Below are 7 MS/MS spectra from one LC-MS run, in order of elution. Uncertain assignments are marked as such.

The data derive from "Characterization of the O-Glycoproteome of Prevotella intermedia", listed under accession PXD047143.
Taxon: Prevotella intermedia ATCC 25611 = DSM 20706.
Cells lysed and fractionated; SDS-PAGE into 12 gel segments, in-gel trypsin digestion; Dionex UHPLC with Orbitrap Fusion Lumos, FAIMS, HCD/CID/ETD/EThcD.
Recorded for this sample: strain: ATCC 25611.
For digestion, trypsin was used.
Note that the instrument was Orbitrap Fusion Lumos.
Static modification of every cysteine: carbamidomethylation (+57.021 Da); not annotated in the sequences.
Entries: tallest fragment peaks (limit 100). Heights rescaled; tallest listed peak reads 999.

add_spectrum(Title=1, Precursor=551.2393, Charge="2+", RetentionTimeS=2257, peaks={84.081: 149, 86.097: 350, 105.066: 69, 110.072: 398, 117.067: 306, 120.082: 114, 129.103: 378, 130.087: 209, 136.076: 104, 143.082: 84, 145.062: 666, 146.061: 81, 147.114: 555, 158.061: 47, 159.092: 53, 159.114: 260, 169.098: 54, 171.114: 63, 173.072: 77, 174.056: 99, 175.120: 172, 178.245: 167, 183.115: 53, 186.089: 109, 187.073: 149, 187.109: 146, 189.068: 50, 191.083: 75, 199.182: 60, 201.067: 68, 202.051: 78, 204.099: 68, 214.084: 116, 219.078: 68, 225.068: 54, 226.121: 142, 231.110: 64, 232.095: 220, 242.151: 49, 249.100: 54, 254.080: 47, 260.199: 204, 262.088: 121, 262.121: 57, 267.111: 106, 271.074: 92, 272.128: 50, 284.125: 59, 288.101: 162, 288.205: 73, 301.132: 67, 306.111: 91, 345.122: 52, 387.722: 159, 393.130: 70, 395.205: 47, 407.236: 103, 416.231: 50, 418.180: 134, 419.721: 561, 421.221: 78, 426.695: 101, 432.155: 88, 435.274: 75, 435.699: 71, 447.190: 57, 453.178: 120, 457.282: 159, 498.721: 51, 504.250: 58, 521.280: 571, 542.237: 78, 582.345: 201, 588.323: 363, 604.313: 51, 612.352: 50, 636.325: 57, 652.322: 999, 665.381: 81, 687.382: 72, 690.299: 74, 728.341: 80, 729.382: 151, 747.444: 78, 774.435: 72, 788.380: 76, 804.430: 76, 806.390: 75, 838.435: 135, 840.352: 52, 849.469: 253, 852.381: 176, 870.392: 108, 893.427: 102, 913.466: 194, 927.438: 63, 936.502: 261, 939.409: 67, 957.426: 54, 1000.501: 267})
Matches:
- SGSW(+31.99)MNM(+15.99)IK 90%
Labelled peaks: 652.322 (y5) | 145.062 (b2) | 521.280 (y4) | 147.114 (y1) | 129.103 (y1-H2O) | 588.323 (y5-CH4SO) | 86.097 (immonium L/I) | 117.067 (a2) | 232.095 (b3) | 130.087 (y1-NH3) | 260.199 (y2) | 457.282 (y4-CH4SO) | 84.081 (immonium K-NH3) | 214.084 (b3-H2O) | 870.392 (y6) | 407.236 (y3) | 893.427 (y7-CH4SO) | 432.155 (b4-H2O) | 542.237 (prec-H2O(2+)) | 806.390 (y6-CH4SO) | 435.699 (y6(2+)) | 393.130 (int. MNM(+15.99)) | 204.099 (a3) | 939.409 (y7-H2O) | 504.250 (y4-NH3) | 957.426 (y7) | 159.092 (immonium W) | 498.721 (y8-H2O(2+))

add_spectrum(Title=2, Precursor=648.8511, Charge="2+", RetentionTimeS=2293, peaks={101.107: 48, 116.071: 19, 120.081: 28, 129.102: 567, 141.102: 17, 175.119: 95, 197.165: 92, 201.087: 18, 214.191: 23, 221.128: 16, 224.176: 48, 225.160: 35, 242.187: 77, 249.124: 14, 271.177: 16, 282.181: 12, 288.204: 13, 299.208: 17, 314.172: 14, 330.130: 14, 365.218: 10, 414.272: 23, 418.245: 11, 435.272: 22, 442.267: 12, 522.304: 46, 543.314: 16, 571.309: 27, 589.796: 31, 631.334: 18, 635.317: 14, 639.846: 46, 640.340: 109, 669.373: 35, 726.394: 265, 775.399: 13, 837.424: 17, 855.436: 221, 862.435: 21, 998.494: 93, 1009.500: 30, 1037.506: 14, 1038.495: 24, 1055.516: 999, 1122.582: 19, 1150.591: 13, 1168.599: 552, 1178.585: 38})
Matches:
- KLGE(+14.02)EGFSFLR 90%
Labelled peaks: 1055.516 (y9) | 1168.599 (y10) | 726.394 (y6) | 855.436 (y7) | 640.340 (prec-NH3(2+)) | 175.119 (y1) | 998.494 (y8) | 242.187 (b2) | 224.176 (b2-H2O) | 101.107 (a1) | 639.846 (prec-H2O(2+)) | 522.304 (y4) | 225.160 (b2-NH3) | 669.373 (y5) | 1009.500 (b9) | 120.081 (immonium F) | 571.309 (b5) | 1038.495 (y9-NH3) | 414.272 (a4) | 214.191 (a2) | 435.272 (y3) | 862.435 (b8) | 1122.582 (b10) | 201.087 (int. GE(+14.02)) | 837.424 (y7-H2O) | 299.208 (b3) | 543.314 (a5) | 271.177 (y2-NH3) | 314.172 (int. LGE(+14.02)) | 330.130 (int. GE(+14.02)E) | 1037.506 (y9-H2O) | 1150.591 (y10-H2O) | 775.399 (b7) | 288.204 (y2) | 282.181 (b3-NH3) | 442.267 (b4) | 418.245 (y3-NH3)

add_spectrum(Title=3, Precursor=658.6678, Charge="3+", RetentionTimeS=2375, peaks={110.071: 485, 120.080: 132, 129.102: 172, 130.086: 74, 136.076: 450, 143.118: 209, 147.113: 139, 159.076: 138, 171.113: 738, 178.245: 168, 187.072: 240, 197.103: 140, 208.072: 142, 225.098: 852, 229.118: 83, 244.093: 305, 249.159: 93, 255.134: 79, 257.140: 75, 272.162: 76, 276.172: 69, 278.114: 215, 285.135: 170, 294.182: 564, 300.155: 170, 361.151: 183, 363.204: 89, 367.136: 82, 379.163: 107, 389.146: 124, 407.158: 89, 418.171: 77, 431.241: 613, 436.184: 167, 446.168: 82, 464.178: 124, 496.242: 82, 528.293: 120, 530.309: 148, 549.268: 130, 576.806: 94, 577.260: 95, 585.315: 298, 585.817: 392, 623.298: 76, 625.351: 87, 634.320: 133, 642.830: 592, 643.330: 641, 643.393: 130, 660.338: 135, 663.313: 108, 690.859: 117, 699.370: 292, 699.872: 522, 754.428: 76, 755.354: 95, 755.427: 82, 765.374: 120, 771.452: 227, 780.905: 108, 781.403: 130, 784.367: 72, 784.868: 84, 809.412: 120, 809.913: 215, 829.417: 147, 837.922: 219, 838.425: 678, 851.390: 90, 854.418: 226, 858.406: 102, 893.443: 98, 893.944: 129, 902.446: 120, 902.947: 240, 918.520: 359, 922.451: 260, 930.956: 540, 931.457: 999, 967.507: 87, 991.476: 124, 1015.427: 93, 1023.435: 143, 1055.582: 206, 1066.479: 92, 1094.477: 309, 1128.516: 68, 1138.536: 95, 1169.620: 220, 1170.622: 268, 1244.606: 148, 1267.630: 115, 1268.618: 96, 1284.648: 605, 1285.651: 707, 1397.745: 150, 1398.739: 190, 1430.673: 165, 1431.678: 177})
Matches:
- IGEGGYIN(+0.98)NHFQLVHFK 95%
Labelled peaks: 931.457 (y16(2+) 13C) | 171.113 (b2) | 1285.651 (y10 13C) | 643.330 (y10(2+) 13C) | 431.241 (y3) | 1284.648 (y10) | 642.830 (y10(2+)) | 294.182 (y2) | 930.956 (y16(2+)) | 110.071 (immonium H) | 136.076 (immonium Y) | 585.817 (y9(2+) 13C) | 918.520 (y7) | 244.093 (int. GEG) | 585.315 (y9(2+)) | 699.370 (y11(2+)) | 1170.622 (y9 13C) | 922.451 (y16-NH3(2+)) | 902.947 (y15(2+) 13C) | 187.072 (int. GE) | 771.452 (y6) | 1169.620 (y9) | 837.922 (y14(2+)) | 278.114 (int. GGY) | 809.913 (y13(2+) 13C) | 143.118 (a2) | 1055.582 (y8) | 1398.739 (y11 13C) | 129.102 (y1-H2O) | 300.155 (b3) | 285.135 (int. HF) | 1397.745 (y11) | 530.309 (y4) | 829.417 (y14-NH3(2+)) | 147.113 (y1) | 159.076 (int. GE-CO) | 634.320 (y10-NH3(2+)) | 120.080 (immonium F) | 643.393 (y5) | 781.403 (y12(2+) 13C) | 549.268 (a6) | 893.944 (y15-H2O(2+) 13C) | 528.293 (y8(2+)) | 809.412 (y13(2+)) | 902.446 (y15(2+)) | 690.859 (y11-NH3(2+)) | 1267.630 (y10-NH3) | 780.905 (y12(2+)) | 893.443 (y15-H2O(2+)) | 577.260 (b6) | 576.806 (y9-NH3(2+)) | 407.158 (int. EGGY) | 229.118 (int. IN(+0.98)) | 367.136 (int. N(+0.98)NH) | 272.162 (a3) | 754.428 (y6-NH3) | 257.140 (int. HF-CO) | 130.086 (y1-NH3) | 276.172 (y2-H2O)

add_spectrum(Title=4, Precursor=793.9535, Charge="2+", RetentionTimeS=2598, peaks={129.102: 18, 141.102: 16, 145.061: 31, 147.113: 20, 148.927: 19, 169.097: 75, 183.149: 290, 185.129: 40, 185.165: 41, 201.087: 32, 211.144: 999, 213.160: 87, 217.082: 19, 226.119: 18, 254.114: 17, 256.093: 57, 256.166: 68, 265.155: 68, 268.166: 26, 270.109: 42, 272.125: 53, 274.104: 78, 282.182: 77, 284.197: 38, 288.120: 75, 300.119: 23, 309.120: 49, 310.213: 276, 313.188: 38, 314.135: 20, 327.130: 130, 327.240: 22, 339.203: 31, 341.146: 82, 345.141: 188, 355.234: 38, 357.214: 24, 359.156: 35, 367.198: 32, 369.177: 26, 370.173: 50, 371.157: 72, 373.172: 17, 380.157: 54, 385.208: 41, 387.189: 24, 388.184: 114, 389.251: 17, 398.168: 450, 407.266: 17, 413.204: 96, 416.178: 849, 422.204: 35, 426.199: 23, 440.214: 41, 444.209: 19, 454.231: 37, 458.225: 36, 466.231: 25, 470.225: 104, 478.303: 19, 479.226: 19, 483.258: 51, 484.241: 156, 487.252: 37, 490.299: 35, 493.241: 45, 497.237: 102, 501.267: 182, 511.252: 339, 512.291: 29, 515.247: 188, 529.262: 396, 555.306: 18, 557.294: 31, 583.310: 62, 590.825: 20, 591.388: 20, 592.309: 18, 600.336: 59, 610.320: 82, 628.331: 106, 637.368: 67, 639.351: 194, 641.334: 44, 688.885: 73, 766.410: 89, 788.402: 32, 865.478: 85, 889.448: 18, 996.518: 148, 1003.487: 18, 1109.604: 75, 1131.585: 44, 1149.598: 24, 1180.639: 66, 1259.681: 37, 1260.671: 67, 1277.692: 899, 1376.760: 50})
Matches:
- PLVPAIMVEFTNKK 99%
Labelled peaks: 211.144 (b2) | 1277.692 (y11) | 183.149 (a2) | 310.213 (b3) | 639.351 (y11(2+)) | 996.518 (y8) | 766.410 (y6) | 865.478 (y7) | 282.182 (int. PAI) | 1109.604 (y9) | 688.885 (y12(2+)) | 1260.671 (y11-NH3) | 637.368 (y5) | 1180.639 (y10) | 1376.760 (y12) | 641.334 (int. PAIMVE) | 1259.681 (y11-H2O) | 490.299 (y4) | 512.291 (int. PAIMV) | 268.166 (int. VPA) | 590.825 (y10(2+)) | 147.113 (y1) | 591.388 (b6) | 478.303 (b5) | 129.102 (y1-H2O) | 555.306 (y9(2+)) | 407.266 (b4) | 389.251 (y3)

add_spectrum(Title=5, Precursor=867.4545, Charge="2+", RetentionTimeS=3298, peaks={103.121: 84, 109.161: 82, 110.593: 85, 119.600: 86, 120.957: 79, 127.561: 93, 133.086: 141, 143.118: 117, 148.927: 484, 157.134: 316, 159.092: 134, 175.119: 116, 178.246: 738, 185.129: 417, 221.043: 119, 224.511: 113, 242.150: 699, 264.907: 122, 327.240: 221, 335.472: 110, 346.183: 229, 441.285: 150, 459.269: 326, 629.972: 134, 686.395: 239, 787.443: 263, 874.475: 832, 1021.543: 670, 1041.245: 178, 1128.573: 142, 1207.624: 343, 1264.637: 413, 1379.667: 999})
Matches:
- ALGLN(+0.98)GWFSTNILGNR 90%
Labelled peaks: 1379.667 (y12) | 874.475 (y8) | 242.150 (b3) | 1021.543 (y9) | 185.129 (b2) | 1264.637 (y11) | 1207.624 (y10) | 459.269 (y4) | 157.134 (a2) | 787.443 (y7) | 686.395 (y6) | 346.183 (y3) | 159.092 (immonium W) | 175.119 (y1)

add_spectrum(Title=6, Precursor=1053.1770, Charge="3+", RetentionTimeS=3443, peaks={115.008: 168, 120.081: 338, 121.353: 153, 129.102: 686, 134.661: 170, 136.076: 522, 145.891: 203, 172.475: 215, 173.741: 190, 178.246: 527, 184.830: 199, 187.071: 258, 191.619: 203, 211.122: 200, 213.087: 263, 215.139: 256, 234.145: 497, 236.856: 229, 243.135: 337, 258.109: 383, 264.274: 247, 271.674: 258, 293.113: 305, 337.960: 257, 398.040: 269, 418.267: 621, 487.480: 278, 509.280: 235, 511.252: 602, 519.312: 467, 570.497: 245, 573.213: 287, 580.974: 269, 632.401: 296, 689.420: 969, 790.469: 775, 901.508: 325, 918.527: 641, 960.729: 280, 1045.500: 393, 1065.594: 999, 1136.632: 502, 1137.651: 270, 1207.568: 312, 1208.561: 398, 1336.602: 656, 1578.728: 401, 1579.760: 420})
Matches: no confident match

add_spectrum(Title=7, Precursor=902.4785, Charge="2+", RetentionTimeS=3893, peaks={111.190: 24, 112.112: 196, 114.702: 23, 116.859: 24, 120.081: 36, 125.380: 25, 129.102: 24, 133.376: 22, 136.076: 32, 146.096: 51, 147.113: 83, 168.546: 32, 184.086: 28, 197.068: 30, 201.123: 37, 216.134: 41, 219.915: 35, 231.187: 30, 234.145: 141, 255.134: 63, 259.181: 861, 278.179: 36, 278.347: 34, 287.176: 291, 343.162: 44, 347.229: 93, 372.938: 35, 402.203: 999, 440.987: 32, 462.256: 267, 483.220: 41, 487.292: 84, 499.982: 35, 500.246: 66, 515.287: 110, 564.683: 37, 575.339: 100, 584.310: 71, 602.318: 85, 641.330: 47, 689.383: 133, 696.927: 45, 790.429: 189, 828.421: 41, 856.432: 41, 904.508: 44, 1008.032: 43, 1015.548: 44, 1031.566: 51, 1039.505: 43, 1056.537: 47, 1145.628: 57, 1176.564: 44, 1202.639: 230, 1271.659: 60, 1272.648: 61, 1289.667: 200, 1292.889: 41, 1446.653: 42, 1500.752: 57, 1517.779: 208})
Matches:
- (+26.02)-FLDLSGNQLTNIDLSK 70%
Labelled peaks: 402.203 (b3) | 259.181 (a2) | 287.176 (b2) | 462.256 (y4) | 1202.639 (y11) | 1517.779 (y14) | 1289.667 (y12) | 790.429 (y7) | 234.145 (y2) | 689.383 (y6) | 515.287 (b4) | 575.339 (y5) | 347.229 (y3) | 602.318 (b5) | 487.292 (a4) | 147.113 (y1) | 584.310 (b5-H2O) | 1272.648 (y12-NH3) | 1271.659 (y12-H2O) | 1500.752 (y14-NH3) | 1031.566 (y9) | 146.096 (a1) | 641.330 (b6-H2O) | 343.162 (int. NID) | 216.134 (y2-H2O) | 201.123 (int. LS) | 120.081 (immonium F) | 129.102 (y1-H2O)